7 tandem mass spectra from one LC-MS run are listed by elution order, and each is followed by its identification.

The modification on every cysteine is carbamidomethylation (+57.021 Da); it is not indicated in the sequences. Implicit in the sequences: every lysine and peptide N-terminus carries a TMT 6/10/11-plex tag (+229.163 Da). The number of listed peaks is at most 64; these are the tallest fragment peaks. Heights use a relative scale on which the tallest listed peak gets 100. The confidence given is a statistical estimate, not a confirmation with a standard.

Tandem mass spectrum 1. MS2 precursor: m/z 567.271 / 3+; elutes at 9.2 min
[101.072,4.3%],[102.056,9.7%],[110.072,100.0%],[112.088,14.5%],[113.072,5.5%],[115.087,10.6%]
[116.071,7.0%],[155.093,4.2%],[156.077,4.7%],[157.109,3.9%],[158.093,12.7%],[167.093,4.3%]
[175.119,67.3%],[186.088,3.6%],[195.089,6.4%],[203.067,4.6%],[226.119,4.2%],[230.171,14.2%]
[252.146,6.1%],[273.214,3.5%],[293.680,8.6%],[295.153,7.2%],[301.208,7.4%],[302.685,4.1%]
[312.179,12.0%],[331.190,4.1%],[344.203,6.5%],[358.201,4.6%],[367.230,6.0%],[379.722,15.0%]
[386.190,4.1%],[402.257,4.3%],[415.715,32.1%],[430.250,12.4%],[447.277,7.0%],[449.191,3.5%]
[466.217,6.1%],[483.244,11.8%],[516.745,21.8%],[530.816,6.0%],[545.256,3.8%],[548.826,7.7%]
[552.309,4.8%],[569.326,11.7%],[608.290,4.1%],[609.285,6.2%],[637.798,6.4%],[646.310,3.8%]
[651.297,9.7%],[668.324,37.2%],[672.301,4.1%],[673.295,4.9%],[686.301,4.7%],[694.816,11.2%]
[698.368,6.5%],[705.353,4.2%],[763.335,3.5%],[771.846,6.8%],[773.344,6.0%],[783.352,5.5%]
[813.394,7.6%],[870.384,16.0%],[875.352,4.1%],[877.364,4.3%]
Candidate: AEREDSDGQGNHR (99%)
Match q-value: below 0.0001 | Measured neutral mass: 1698.791 Da
Fragment annotation:
[101.072,4.3%] = imm(Q),[102.056,9.7%] = imm(E),[110.072,100.0%] = imm(H),[112.088,14.5%] = imm(R-NH3),[113.072,5.5%] = ?,[115.087,10.6%] = ?
[116.071,7.0%] = ?,[155.093,4.2%] = ?,[156.077,4.7%] = ?,[157.109,3.9%] = y1-H2O,[158.093,12.7%] = y1-NH3,[167.093,4.3%] = ?
[175.119,67.3%] = y1,[186.088,3.6%] = int. GQ,[195.089,6.4%] = ?,[203.067,4.6%] = int. DS,[226.119,4.2%] = ?,[230.171,14.2%] = whole tag
[252.146,6.1%] = ?,[273.214,3.5%] = a1,[293.680,8.6%] = b3^2,[295.153,7.2%] = y2-NH3,[301.208,7.4%] = b1,[302.685,4.1%] = ?
[312.179,12.0%] = y2,[331.190,4.1%] = ?,[344.203,6.5%] = ?,[358.201,4.6%] = b4^2,[367.230,6.0%] = ?,[379.722,15.0%] = ?
[386.190,4.1%] = ?,[402.257,4.3%] = a2,[415.715,32.1%] = b5^2,[430.250,12.4%] = b2,[447.277,7.0%] = ?,[449.191,3.5%] = ?
[466.217,6.1%] = y4-NH3,[483.244,11.8%] = y4,[516.745,21.8%] = b7^2,[530.816,6.0%] = ?,[545.256,3.8%] = b8^2,[548.826,7.7%] = ?
[552.309,4.8%] = ?,[569.326,11.7%] = b3-NH3,[608.290,4.1%] = ?,[609.285,6.2%] = b9^2,[637.798,6.4%] = b10^2,[646.310,3.8%] = ?
[651.297,9.7%] = y6-NH3,[668.324,37.2%] = y6,[672.301,4.1%] = ?,[673.295,4.9%] = ?,[686.301,4.7%] = b11-NH3^2,[694.816,11.2%] = b11^2
[698.368,6.5%] = b4-NH3,[705.353,4.2%] = ?,[763.335,3.5%] = ?,[771.846,6.8%] = ?,[773.344,6.0%] = ?,[783.352,5.5%] = y7
[813.394,7.6%] = b5-NH3,[870.384,16.0%] = y8,[875.352,4.1%] = ?,[877.364,4.3%] = ?

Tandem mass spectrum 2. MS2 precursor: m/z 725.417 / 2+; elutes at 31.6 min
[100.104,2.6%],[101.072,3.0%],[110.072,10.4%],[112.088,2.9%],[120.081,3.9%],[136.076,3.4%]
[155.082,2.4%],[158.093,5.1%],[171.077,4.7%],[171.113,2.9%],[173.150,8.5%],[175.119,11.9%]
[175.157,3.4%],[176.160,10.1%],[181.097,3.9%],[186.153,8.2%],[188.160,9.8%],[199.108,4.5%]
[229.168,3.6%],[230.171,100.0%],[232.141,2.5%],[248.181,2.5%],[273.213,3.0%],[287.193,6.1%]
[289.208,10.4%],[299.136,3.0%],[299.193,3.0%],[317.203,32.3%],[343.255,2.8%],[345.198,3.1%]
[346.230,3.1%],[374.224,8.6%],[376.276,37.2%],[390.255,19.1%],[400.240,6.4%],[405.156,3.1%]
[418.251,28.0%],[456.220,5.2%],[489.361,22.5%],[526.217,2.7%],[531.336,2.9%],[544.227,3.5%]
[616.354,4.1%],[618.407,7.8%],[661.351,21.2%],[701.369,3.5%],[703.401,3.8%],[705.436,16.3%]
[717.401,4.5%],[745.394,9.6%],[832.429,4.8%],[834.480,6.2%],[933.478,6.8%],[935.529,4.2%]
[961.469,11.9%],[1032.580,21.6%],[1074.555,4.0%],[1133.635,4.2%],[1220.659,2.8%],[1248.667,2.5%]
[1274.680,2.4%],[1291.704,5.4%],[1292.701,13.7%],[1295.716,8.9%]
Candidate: STPTESELK (99%)
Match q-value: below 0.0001 | Measured neutral mass: 1448.819 Da
Fragment annotation:
[100.104,2.6%] = ?,[101.072,3.0%] = ?,[110.072,10.4%] = ?,[112.088,2.9%] = ?,[120.081,3.9%] = ?,[136.076,3.4%] = ?
[155.082,2.4%] = ?,[158.093,5.1%] = ?,[171.077,4.7%] = ?,[171.113,2.9%] = int. TP-CO,[173.150,8.5%] = ?,[175.119,11.9%] = ?
[175.157,3.4%] = ?,[176.160,10.1%] = ?,[181.097,3.9%] = int. TP-H2O,[186.153,8.2%] = ?,[188.160,9.8%] = ?,[199.108,4.5%] = int. TP
[229.168,3.6%] = ?,[230.171,100.0%] = whole tag,[232.141,2.5%] = ?,[248.181,2.5%] = ?,[273.213,3.0%] = ?,[287.193,6.1%] = ?
[289.208,10.4%] = a1,[299.136,3.0%] = ?,[299.193,3.0%] = ?,[317.203,32.3%] = b1,[343.255,2.8%] = ?,[345.198,3.1%] = ?
[346.230,3.1%] = ?,[374.224,8.6%] = ?,[376.276,37.2%] = y1,[390.255,19.1%] = a2,[400.240,6.4%] = b2-H2O,[405.156,3.1%] = ?
[418.251,28.0%] = b2,[456.220,5.2%] = ?,[489.361,22.5%] = y2,[526.217,2.7%] = ?,[531.336,2.9%] = ?,[544.227,3.5%] = int. PTESE
[616.354,4.1%] = b4,[618.407,7.8%] = y3,[661.351,21.2%] = ?,[701.369,3.5%] = ?,[703.401,3.8%] = ?,[705.436,16.3%] = y4
[717.401,4.5%] = a5,[745.394,9.6%] = b5,[832.429,4.8%] = b6,[834.480,6.2%] = y5,[933.478,6.8%] = a7,[935.529,4.2%] = y6
[961.469,11.9%] = b7,[1032.580,21.6%] = y7,[1074.555,4.0%] = b8,[1133.635,4.2%] = y8,[1220.659,2.8%] = ?,[1248.667,2.5%] = ?
[1274.680,2.4%] = ?,[1291.704,5.4%] = ?,[1292.701,13.7%] = ?,[1295.716,8.9%] = ?

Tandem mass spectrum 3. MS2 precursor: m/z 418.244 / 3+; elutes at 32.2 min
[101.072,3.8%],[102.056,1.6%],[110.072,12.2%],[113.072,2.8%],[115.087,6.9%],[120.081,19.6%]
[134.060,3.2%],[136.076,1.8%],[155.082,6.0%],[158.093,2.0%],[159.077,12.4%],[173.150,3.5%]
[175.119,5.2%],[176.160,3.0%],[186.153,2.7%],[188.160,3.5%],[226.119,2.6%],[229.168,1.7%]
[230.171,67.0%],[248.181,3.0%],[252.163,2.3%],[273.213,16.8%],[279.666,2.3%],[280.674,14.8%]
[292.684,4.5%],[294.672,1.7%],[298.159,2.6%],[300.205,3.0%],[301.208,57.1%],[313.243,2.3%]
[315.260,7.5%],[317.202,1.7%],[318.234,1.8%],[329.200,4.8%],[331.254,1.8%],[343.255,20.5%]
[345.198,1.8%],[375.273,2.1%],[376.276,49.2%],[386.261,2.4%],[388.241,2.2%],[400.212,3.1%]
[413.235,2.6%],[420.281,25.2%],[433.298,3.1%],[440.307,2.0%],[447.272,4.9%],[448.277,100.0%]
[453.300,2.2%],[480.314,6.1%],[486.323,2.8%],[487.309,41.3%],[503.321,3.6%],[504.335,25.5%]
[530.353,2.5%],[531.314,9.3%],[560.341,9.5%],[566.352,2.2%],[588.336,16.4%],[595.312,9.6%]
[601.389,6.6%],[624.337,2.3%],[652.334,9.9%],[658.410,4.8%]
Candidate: AFM[+15.9949]GPQK (99%)
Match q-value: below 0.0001 | Measured neutral mass: 1251.710 Da
Fragment annotation:
[101.072,3.8%] = imm(Q),[102.056,1.6%] = ?,[110.072,12.2%] = ?,[113.072,2.8%] = ?,[115.087,6.9%] = ?,[120.081,19.6%] = imm(F)
[134.060,3.2%] = ?,[136.076,1.8%] = ?,[155.082,6.0%] = int. GP,[158.093,2.0%] = ?,[159.077,12.4%] = ?,[173.150,3.5%] = ?
[175.119,5.2%] = ?,[176.160,3.0%] = ?,[186.153,2.7%] = ?,[188.160,3.5%] = ?,[226.119,2.6%] = int. PQ,[229.168,1.7%] = ?
[230.171,67.0%] = whole tag,[248.181,3.0%] = ?,[252.163,2.3%] = ?,[273.213,16.8%] = a1,[279.666,2.3%] = ?,[280.674,14.8%] = ?
[292.684,4.5%] = y3-NH3^2,[294.672,1.7%] = ?,[298.159,2.6%] = ?,[300.205,3.0%] = ?,[301.208,57.1%] = b1,[313.243,2.3%] = ?
[315.260,7.5%] = ?,[317.202,1.7%] = ?,[318.234,1.8%] = ?,[329.200,4.8%] = ?,[331.254,1.8%] = ?,[343.255,20.5%] = ?
[345.198,1.8%] = ?,[375.273,2.1%] = ?,[376.276,49.2%] = y1,[386.261,2.4%] = ?,[388.241,2.2%] = ?,[400.212,3.1%] = ?
[413.235,2.6%] = ?,[420.281,25.2%] = a2,[433.298,3.1%] = ?,[440.307,2.0%] = ?,[447.272,4.9%] = ?,[448.277,100.0%] = b2
[453.300,2.2%] = ?,[480.314,6.1%] = ?,[486.323,2.8%] = y2-H2O,[487.309,41.3%] = y2-NH3,[503.321,3.6%] = ?,[504.335,25.5%] = y2
[530.353,2.5%] = ?,[531.314,9.3%] = b3-CH4SO,[560.341,9.5%] = ?,[566.352,2.2%] = ?,[588.336,16.4%] = b4-CH4SO,[595.312,9.6%] = b3
[601.389,6.6%] = y3,[624.337,2.3%] = a4,[652.334,9.9%] = b4,[658.410,4.8%] = y4

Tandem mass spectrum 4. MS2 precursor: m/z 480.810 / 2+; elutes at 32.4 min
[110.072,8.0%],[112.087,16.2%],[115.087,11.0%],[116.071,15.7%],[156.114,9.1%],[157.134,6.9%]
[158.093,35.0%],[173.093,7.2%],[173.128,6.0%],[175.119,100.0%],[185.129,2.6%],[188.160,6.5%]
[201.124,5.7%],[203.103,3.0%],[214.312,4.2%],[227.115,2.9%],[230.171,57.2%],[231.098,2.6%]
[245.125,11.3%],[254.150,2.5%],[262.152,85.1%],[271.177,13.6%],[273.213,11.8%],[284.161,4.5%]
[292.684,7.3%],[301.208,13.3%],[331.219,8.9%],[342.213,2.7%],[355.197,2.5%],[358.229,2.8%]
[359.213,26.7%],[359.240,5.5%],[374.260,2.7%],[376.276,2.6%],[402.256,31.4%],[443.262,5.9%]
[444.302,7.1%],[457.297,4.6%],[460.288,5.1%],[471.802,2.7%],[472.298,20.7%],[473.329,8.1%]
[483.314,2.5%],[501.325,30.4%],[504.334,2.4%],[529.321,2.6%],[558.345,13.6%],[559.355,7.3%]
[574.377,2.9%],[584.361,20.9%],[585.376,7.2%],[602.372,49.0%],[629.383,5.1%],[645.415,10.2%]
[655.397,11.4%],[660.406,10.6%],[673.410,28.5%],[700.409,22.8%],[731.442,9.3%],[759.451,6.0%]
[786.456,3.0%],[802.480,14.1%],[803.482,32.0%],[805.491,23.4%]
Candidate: ALSTALR (95%)
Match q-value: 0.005 | Measured neutral mass: 959.605 Da
Fragment annotation:
[110.072,8.0%] = ?,[112.087,16.2%] = imm(R-NH3),[115.087,11.0%] = ?,[116.071,15.7%] = ?,[156.114,9.1%] = ?,[157.134,6.9%] = int. AL-CO
[158.093,35.0%] = y1-NH3,[173.093,7.2%] = int. TA,[173.128,6.0%] = int. LS-CO,[175.119,100.0%] = y1,[185.129,2.6%] = int. AL,[188.160,6.5%] = ?
[201.124,5.7%] = int. LS,[203.103,3.0%] = ?,[214.312,4.2%] = ?,[227.115,2.9%] = ?,[230.171,57.2%] = whole tag,[231.098,2.6%] = ?
[245.125,11.3%] = ?,[254.150,2.5%] = ?,[262.152,85.1%] = ?,[271.177,13.6%] = y2-NH3,[273.213,11.8%] = a1,[284.161,4.5%] = ?
[292.684,7.3%] = ?,[301.208,13.3%] = b1,[331.219,8.9%] = ?,[342.213,2.7%] = y3-NH3,[355.197,2.5%] = ?,[358.229,2.8%] = ?
[359.213,26.7%] = ?,[359.240,5.5%] = y3,[374.260,2.7%] = ?,[376.276,2.6%] = ?,[402.256,31.4%] = ?,[443.262,5.9%] = y4-NH3
[444.302,7.1%] = ?,[457.297,4.6%] = ?,[460.288,5.1%] = y4,[471.802,2.7%] = prec-H2O^2,[472.298,20.7%] = prec-NH3^2,[473.329,8.1%] = a3
[483.314,2.5%] = b3-H2O,[501.325,30.4%] = b3,[504.334,2.4%] = ?,[529.321,2.6%] = ?,[558.345,13.6%] = ?,[559.355,7.3%] = ?
[574.377,2.9%] = a4,[584.361,20.9%] = b4-H2O,[585.376,7.2%] = ?,[602.372,49.0%] = b4,[629.383,5.1%] = ?,[645.415,10.2%] = a5
[655.397,11.4%] = b5-H2O,[660.406,10.6%] = y6,[673.410,28.5%] = b5,[700.409,22.8%] = ?,[731.442,9.3%] = ?,[759.451,6.0%] = ?
[786.456,3.0%] = ?,[802.480,14.1%] = ?,[803.482,32.0%] = ?,[805.491,23.4%] = ?

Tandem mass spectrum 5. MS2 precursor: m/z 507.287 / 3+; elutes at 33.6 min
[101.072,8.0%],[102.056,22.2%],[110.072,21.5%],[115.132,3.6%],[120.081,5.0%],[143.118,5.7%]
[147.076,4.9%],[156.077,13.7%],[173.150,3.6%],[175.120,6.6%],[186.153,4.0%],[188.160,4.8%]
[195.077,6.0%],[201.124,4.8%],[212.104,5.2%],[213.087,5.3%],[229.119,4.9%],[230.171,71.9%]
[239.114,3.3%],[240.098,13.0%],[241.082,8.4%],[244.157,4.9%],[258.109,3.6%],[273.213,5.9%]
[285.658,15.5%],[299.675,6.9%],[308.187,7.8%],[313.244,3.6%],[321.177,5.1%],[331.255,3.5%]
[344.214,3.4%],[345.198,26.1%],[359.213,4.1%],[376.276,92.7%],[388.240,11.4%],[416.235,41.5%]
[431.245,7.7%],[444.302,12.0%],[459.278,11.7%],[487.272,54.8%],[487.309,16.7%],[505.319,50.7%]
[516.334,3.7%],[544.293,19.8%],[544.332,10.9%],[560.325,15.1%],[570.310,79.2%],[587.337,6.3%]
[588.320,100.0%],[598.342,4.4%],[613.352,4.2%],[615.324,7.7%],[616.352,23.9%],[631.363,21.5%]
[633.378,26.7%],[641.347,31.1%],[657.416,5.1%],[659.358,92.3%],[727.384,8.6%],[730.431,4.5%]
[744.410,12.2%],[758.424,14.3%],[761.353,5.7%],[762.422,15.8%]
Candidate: DAATAVEQEK (99%)
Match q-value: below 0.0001 | Measured neutral mass: 1518.839 Da
Fragment annotation:
[101.072,8.0%] = imm(Q),[102.056,22.2%] = imm(E),[110.072,21.5%] = ?,[115.132,3.6%] = ?,[120.081,5.0%] = ?,[143.118,5.7%] = ?
[147.076,4.9%] = ?,[156.077,13.7%] = ?,[173.150,3.6%] = ?,[175.120,6.6%] = ?,[186.153,4.0%] = ?,[188.160,4.8%] = ?
[195.077,6.0%] = ?,[201.124,4.8%] = int. VE-CO,[212.104,5.2%] = ?,[213.087,5.3%] = ?,[229.119,4.9%] = int. VE,[230.171,71.9%] = whole tag
[239.114,3.3%] = ?,[240.098,13.0%] = int. EQ-H2O,[241.082,8.4%] = ?,[244.157,4.9%] = y2-H2O^2,[258.109,3.6%] = int. EQ,[273.213,5.9%] = ?
[285.658,15.5%] = ?,[299.675,6.9%] = ?,[308.187,7.8%] = y3-H2O^2,[313.244,3.6%] = ?,[321.177,5.1%] = ?,[331.255,3.5%] = ?
[344.214,3.4%] = ?,[345.198,26.1%] = b1,[359.213,4.1%] = ?,[376.276,92.7%] = y1,[388.240,11.4%] = a2,[416.235,41.5%] = b2
[431.245,7.7%] = y5^2,[444.302,12.0%] = ?,[459.278,11.7%] = a3,[487.272,54.8%] = b3,[487.309,16.7%] = y2-H2O,[505.319,50.7%] = y2
[516.334,3.7%] = ?,[544.293,19.8%] = y8-NH3^2,[544.332,10.9%] = ?,[560.325,15.1%] = a4,[570.310,79.2%] = b4-H2O,[587.337,6.3%] = ?
[588.320,100.0%] = b4,[598.342,4.4%] = ?,[613.352,4.2%] = ?,[615.324,7.7%] = ?,[616.352,23.9%] = y3-NH3,[631.363,21.5%] = a5
[633.378,26.7%] = y3,[641.347,31.1%] = b5-H2O,[657.416,5.1%] = ?,[659.358,92.3%] = b5,[727.384,8.6%] = ?,[730.431,4.5%] = a6
[744.410,12.2%] = y4-H2O,[758.424,14.3%] = b6,[761.353,5.7%] = ?,[762.422,15.8%] = y4

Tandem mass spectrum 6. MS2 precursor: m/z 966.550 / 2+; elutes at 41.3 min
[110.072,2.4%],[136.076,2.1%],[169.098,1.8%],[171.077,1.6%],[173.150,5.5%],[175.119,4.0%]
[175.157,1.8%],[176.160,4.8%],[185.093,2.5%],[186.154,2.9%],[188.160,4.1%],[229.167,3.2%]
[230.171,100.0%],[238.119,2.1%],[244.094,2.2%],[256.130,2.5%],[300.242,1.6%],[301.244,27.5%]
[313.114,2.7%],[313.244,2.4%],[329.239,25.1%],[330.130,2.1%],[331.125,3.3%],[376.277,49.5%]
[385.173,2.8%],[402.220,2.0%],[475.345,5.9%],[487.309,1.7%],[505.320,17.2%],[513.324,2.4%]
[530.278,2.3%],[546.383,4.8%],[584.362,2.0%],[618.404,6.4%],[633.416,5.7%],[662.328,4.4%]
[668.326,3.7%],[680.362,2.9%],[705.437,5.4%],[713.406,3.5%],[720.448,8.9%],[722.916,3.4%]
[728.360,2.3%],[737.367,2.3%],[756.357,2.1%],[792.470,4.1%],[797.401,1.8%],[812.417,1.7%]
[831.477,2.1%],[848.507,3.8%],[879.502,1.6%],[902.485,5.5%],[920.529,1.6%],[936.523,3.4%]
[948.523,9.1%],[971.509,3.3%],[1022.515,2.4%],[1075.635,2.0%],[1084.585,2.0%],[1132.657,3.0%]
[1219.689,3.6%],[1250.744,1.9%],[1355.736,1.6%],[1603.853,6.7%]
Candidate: VPSAESGGGLQSSAVK (99%)
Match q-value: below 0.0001 | Measured neutral mass: 1931.085 Da
Fragment annotation:
[110.072,2.4%] = ?,[136.076,2.1%] = ?,[169.098,1.8%] = ?,[171.077,1.6%] = ?,[173.150,5.5%] = ?,[175.119,4.0%] = ?
[175.157,1.8%] = ?,[176.160,4.8%] = ?,[185.093,2.5%] = ?,[186.154,2.9%] = ?,[188.160,4.1%] = ?,[229.167,3.2%] = ?
[230.171,100.0%] = whole tag,[238.119,2.1%] = int. PSA-H2O,[244.094,2.2%] = ?,[256.130,2.5%] = int. PSA,[300.242,1.6%] = ?,[301.244,27.5%] = a1
[313.114,2.7%] = ?,[313.244,2.4%] = ?,[329.239,25.1%] = b1,[330.130,2.1%] = ?,[331.125,3.3%] = int. ESGG,[376.277,49.5%] = y1
[385.173,2.8%] = int. PSAE,[402.220,2.0%] = ?,[475.345,5.9%] = y2,[487.309,1.7%] = ?,[505.320,17.2%] = ?,[513.324,2.4%] = b3
[530.278,2.3%] = ?,[546.383,4.8%] = y3,[584.362,2.0%] = b4,[618.404,6.4%] = ?,[633.416,5.7%] = y4,[662.328,4.4%] = ?
[668.326,3.7%] = ?,[680.362,2.9%] = ?,[705.437,5.4%] = ?,[713.406,3.5%] = b5,[720.448,8.9%] = y5,[722.916,3.4%] = ?
[728.360,2.3%] = ?,[737.367,2.3%] = ?,[756.357,2.1%] = ?,[792.470,4.1%] = ?,[797.401,1.8%] = ?,[812.417,1.7%] = ?
[831.477,2.1%] = y6-NH3,[848.507,3.8%] = y6,[879.502,1.6%] = ?,[902.485,5.5%] = ?,[920.529,1.6%] = ?,[936.523,3.4%] = ?
[948.523,9.1%] = ?,[971.509,3.3%] = b9,[1022.515,2.4%] = ?,[1075.635,2.0%] = y9,[1084.585,2.0%] = b10,[1132.657,3.0%] = y10
[1219.689,3.6%] = y11,[1250.744,1.9%] = ?,[1355.736,1.6%] = ?,[1603.853,6.7%] = y15

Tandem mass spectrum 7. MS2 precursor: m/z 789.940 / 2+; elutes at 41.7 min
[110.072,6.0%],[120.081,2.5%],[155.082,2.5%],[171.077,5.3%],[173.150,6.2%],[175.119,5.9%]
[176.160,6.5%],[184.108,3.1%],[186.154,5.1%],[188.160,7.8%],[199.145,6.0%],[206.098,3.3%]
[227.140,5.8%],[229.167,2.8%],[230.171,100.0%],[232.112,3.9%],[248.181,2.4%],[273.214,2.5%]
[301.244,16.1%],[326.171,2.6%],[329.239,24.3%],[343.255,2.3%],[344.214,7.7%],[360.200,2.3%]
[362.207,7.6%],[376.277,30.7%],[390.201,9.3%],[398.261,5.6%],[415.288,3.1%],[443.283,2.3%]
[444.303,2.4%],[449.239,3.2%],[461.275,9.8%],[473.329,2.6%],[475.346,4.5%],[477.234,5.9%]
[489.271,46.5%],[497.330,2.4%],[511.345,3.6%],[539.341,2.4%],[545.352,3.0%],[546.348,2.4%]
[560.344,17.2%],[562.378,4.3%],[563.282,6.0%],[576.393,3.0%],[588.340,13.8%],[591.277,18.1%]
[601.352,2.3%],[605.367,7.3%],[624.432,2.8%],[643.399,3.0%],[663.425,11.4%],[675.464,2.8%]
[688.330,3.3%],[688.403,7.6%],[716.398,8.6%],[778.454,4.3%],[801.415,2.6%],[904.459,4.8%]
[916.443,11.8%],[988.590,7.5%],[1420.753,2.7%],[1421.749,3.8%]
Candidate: CSNPLDTSVK (90%)
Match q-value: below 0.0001 | Measured neutral mass: 1577.865 Da
Fragment annotation:
[110.072,6.0%] = ?,[120.081,2.5%] = ?,[155.082,2.5%] = ?,[171.077,5.3%] = ?,[173.150,6.2%] = ?,[175.119,5.9%] = ?
[176.160,6.5%] = ?,[184.108,3.1%] = ?,[186.154,5.1%] = ?,[188.160,7.8%] = ?,[199.145,6.0%] = ?,[206.098,3.3%] = ?
[227.140,5.8%] = ?,[229.167,2.8%] = ?,[230.171,100.0%] = whole tag,[232.112,3.9%] = ?,[248.181,2.4%] = ?,[273.214,2.5%] = ?
[301.244,16.1%] = ?,[326.171,2.6%] = int. PLD,[329.239,24.3%] = ?,[343.255,2.3%] = ?,[344.214,7.7%] = ?,[360.200,2.3%] = ?
[362.207,7.6%] = a1,[376.277,30.7%] = y1,[390.201,9.3%] = b1,[398.261,5.6%] = ?,[415.288,3.1%] = ?,[443.283,2.3%] = ?
[444.303,2.4%] = ?,[449.239,3.2%] = a2,[461.275,9.8%] = ?,[473.329,2.6%] = ?,[475.346,4.5%] = y2,[477.234,5.9%] = b2
[489.271,46.5%] = ?,[497.330,2.4%] = ?,[511.345,3.6%] = ?,[539.341,2.4%] = ?,[545.352,3.0%] = y3-NH3,[546.348,2.4%] = ?
[560.344,17.2%] = ?,[562.378,4.3%] = y3,[563.282,6.0%] = a3,[576.393,3.0%] = ?,[588.340,13.8%] = ?,[591.277,18.1%] = b3
[601.352,2.3%] = ?,[605.367,7.3%] = ?,[624.432,2.8%] = ?,[643.399,3.0%] = ?,[663.425,11.4%] = y4,[675.464,2.8%] = ?
[688.330,3.3%] = b4,[688.403,7.6%] = ?,[716.398,8.6%] = ?,[778.454,4.3%] = y5,[801.415,2.6%] = b5,[904.459,4.8%] = ?
[916.443,11.8%] = b6,[988.590,7.5%] = y7,[1420.753,2.7%] = ?,[1421.749,3.8%] = ?

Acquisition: The sample was sourced from Mus musculus. Conditions of this sample: material: skeletal muscle. For digestion, trypsin was used. The experiment used Q Exactive HF as its mass spectrometer.